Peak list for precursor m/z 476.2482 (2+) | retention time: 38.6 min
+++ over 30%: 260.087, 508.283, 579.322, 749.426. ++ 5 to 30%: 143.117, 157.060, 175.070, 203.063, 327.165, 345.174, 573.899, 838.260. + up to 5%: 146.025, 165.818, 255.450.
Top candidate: SDGIAGLYR, 0.99
Monoisotopic mass: 950.4821 Da | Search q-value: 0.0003 | Stretches of unproven order: S1-D2, G6-R9
Matched peaks:
m/z 175.070: a2
m/z 203.063: b2
m/z 260.087: b3
m/z 508.283: y4
m/z 579.322: y5
m/z 749.426: y7

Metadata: The sample was sourced from Arabidopsis thaliana. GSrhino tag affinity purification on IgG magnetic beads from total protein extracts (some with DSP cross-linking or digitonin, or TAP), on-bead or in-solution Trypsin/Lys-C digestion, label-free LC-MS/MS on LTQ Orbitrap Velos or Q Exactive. Digestion protease: trypsin.